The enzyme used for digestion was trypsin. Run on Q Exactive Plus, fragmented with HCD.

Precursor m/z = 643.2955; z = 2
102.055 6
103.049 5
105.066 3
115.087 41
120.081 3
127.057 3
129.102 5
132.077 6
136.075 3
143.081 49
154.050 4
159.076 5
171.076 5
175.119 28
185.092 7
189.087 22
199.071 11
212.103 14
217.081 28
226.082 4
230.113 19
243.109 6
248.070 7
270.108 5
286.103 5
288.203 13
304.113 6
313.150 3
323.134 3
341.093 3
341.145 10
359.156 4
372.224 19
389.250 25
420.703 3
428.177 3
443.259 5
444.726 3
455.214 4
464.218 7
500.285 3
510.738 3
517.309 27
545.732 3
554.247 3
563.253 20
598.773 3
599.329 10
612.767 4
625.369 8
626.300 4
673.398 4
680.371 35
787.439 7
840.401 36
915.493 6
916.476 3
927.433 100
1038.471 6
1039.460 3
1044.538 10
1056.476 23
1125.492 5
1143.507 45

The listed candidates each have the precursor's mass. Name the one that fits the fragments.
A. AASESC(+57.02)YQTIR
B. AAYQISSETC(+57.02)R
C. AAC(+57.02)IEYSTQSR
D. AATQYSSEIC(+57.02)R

The answer is AASESC(+57.02)YQTIR, option A. b and y ions matched: 14 for A, 3 for B, 3 for C and 3 for D.

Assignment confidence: 0.99
Ions assigned:
102.055  imm. E
115.087  a2
136.075  imm. Y
143.081  b2
159.076  int. AS
175.119  y1
189.087  int. SE-CO
199.071  int. SE-H2O
212.103  b3-H2O
217.081  int. SE
230.113  b3
248.070  int. SC(+57.02)
286.103  int. SES-H2O
288.203  y2
304.113  int. SES
341.145  b4-H2O
359.156  b4
372.224  y3-NH3
389.250  y3
420.703  y6^2
428.177  b5-H2O
455.214  y7-H2O^2
464.218  y7^2
500.285  y4-NH3
517.309  y4
563.253  y9-H2O^2
598.773  y10-H2O^2
680.371  y5
840.401  y6
927.433  y7
1038.471  y8-H2O
1056.476  y8
1125.492  y9-H2O
1143.507  y9